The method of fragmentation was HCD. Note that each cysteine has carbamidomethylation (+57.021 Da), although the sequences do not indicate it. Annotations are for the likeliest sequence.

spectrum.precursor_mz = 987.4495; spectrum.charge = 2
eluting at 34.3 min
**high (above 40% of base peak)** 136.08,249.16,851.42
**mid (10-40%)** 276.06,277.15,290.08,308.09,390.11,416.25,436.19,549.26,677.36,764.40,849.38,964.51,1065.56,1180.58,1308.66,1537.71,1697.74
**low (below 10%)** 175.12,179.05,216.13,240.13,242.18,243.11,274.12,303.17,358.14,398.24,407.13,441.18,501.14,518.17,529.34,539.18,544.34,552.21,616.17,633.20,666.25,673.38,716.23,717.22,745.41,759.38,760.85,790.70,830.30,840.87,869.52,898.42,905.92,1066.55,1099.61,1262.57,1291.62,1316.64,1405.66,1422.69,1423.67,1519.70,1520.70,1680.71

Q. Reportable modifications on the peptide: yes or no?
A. Negative.

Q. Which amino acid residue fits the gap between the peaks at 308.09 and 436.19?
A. The observed gap, 128.10, agrees with the residue mass of lysine (K), 128.09.

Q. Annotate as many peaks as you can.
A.
- y1 +C, 179.05
- y2 +E, 308.09
- y3 +K, 436.19
- y4 +L, 549.26
- y5 +K, 677.36
- y6 +S, 764.40
- y7 +S, 851.42
- y8 +I, 964.51
- y13, 1537.71
- y14 +C, 1697.74
- y14++, 849.38
- y15++ +I, 905.92
- b2 +YI, 277.15
- b15++, 898.42
- y2-H2O, 290.08
- y13-H2O, 1519.70
- y14-NH3, 1680.71
- y14-NH3++, 840.87
- b13-H2O, 1520.70
- b13-H2O++, 760.85
- a2, 249.16
- int(SK), 216.13
- int(KL), 242.18
- int(NQ), 243.11
- int(IC), 274.12
- int(SSK), 303.17
- int(NQD), 358.14
- int(ISSK), 416.25
- Y immonium, 136.08

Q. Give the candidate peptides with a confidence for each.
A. YICENQDSISSKLKEC
Confidence: 98%